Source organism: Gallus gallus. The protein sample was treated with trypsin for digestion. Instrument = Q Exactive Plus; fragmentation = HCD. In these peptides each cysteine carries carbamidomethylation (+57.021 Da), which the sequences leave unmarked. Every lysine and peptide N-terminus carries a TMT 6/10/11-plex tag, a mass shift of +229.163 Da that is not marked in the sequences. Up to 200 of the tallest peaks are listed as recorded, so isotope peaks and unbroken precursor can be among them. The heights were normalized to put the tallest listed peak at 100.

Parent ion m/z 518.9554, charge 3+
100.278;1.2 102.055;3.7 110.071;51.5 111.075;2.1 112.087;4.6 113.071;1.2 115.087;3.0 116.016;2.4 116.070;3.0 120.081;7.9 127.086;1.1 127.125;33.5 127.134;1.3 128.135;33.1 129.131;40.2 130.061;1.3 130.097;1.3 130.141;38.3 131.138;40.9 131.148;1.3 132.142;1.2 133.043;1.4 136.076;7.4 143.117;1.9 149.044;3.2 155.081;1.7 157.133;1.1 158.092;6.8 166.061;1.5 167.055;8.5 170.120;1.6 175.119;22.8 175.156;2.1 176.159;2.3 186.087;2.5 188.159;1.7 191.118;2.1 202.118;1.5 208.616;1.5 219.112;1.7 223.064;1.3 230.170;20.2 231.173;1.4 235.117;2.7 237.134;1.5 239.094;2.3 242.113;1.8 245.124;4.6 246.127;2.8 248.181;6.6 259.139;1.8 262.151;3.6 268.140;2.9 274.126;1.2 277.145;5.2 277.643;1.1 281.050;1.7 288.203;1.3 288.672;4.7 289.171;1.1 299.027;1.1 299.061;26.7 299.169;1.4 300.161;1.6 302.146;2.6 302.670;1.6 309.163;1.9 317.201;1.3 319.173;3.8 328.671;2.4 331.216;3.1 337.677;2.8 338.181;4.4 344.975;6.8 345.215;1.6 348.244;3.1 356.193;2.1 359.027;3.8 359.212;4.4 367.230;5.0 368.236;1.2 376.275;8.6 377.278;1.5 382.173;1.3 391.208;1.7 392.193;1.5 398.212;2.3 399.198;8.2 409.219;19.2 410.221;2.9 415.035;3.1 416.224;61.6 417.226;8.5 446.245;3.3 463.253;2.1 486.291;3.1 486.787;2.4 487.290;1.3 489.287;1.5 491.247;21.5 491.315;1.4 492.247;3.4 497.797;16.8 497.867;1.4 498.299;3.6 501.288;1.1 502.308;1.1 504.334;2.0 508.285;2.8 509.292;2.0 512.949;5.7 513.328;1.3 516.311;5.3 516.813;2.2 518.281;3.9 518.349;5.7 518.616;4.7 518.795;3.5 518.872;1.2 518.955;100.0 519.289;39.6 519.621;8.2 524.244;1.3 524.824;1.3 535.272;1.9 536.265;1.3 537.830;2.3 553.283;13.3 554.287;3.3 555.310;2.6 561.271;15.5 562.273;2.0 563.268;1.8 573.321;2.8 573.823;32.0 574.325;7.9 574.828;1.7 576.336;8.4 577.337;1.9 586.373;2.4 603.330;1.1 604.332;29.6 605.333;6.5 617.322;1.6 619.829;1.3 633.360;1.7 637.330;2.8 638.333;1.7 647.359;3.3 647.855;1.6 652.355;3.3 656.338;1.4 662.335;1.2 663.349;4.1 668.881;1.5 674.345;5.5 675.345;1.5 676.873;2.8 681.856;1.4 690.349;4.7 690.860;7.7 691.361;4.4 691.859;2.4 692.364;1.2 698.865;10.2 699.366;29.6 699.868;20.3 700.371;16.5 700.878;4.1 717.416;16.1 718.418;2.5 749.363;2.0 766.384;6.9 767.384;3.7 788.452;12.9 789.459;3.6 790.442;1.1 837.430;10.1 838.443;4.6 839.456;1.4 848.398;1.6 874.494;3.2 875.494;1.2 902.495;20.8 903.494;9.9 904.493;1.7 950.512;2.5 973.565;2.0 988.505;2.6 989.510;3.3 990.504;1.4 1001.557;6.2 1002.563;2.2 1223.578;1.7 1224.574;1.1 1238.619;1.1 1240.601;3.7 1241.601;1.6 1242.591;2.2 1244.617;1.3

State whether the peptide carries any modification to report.
None.

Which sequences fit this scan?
{"SEDIKDFSR": 0.98}

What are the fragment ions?
  102.055 imm. E
  112.087 imm. R-NH3
  120.081 imm. F
  127.125 tag reporter
  127.134 tag reporter
  128.135 tag reporter
  129.131 tag reporter
  130.141 tag reporter
  131.138 tag reporter
  131.148 tag reporter
  132.142 tag reporter iso1
  158.092 y1-NH3+
  175.119 y1+
  230.170 intact tag
  231.173 intact tag iso1
  245.124 y2-NH3+
  262.151 y2+
  317.201 b1+
  391.208 y3-H2O+
  392.193 y3-NH3+
  409.219 y3+
  410.221 y3+ iso1
  446.245 b2+
  489.287 y6-NH3++
  497.797 y6++
  498.299 y6++ iso1
  512.949 precursor-H2O+++
  516.311 b5++
  516.813 b5++ iso1
  518.955 precursor+++
  519.289 precursor+++ iso1
  519.621 precursor+++ iso2
  524.244 y4+
  555.310 y7++
  561.271 b3+
  562.273 b3+ iso1
  573.823 b6++
  574.325 b6++ iso1
  574.828 b6++ iso2
  586.373 int. DIK
  619.829 y8++
  647.359 b7++
  647.855 b7++ iso1
  656.338 b4-H2O+
Apparently also in the isolation window: TCIIANVHPGSR (3+, m/z 518.62): y3+ 319.173, y4+ 416.224, b2+ 491.247, y5+ 553.283, b3+ 604.332, y6+ 652.355, b4+ 717.416, b5+ 788.452, y8+ 837.430, b6+ 902.495, y9+ 950.512, b7+ 1001.557